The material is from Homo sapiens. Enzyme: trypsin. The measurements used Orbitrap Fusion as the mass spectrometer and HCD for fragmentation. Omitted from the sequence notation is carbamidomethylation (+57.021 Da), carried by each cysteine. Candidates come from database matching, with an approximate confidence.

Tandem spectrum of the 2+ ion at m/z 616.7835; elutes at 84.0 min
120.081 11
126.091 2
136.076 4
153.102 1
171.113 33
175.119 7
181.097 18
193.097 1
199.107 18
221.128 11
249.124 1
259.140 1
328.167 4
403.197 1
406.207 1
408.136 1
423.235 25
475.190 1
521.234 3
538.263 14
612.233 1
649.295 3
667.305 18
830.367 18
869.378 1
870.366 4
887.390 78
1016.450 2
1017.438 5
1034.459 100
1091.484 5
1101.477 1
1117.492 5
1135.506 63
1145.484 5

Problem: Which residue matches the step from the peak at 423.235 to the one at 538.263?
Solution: The spacing of 115.028 matches aspartate (D), whose residue mass is 115.027.

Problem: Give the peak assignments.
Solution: 120.081 -> imm(F), 136.076 -> imm(Y), 171.113 -> a2, 175.119 -> y1, 181.097 -> b2-H2O, 199.107 -> b2, 221.128 -> internal TF-CO, 249.124 -> internal TF, 259.140 -> y2-NH3, 328.167 -> b3-H2O, 403.197 -> b4, 406.207 -> y3-NH3, 423.235 -> y3, 521.234 -> y4-NH3, 538.263 -> y4, 649.295 -> y5-H2O, 667.305 -> y5, 830.367 -> y6, 869.378 -> y7-H2O, 870.366 -> y7-NH3, 887.390 -> y7, 1016.450 -> y8-H2O, 1017.438 -> y8-NH3, 1034.459 -> y8, 1117.492 -> y9-H2O, 1135.506 -> y9

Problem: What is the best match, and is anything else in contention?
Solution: PTFGYEDFTR - 0.99

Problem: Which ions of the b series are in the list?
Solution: b2 and b4.

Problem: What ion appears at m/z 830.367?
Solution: m/z 830.367 represents y6, namely the last 6 residues (YEDFTR), charge 1+.

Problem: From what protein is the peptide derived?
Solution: Sestrin-2 (SESN2, P58004), residues 319 to 328.